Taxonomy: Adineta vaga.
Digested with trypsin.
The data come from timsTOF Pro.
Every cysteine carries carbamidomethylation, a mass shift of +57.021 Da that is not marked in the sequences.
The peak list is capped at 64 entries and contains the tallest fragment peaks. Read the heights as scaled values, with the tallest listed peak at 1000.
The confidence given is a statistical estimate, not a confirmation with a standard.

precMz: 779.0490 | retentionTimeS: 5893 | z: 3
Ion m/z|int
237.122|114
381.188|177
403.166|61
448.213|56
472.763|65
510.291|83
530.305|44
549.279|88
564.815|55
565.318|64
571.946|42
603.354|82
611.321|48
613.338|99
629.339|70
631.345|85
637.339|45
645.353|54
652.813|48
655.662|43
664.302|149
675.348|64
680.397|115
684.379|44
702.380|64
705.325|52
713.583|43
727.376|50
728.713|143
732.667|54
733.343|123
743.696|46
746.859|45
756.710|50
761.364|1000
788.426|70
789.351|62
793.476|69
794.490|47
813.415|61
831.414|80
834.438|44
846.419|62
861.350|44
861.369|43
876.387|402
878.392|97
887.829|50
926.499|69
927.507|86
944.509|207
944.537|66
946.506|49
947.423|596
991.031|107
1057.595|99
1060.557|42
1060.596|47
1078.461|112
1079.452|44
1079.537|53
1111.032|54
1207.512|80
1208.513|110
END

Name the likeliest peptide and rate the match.
TYGPVLAELIAEMADPDTICR
Certainty: 0.99

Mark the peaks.
237.122 = a2, 381.188 = y6^2, 403.166 = internal-AEMA, 510.291 = internal-PVLAE, 549.279 = y4, 613.338 = b6-H2O, 631.345 = b6, 664.302 = y5, 684.379 = b7-H2O, 702.380 = b7, 761.364 = y6, 813.415 = b8-H2O, 831.414 = b8, 876.387 = y7, 926.499 = b9-H2O, 944.509 = b9, 947.423 = y8, 1057.595 = b10, 1078.461 = y9, 1207.512 = y10, 1208.513 = y10 13C

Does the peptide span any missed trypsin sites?
There are none.

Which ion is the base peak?
The peak at m/z 761.364 is assigned to y6, which represents the last 6 residues (PDTICR), charge 1+.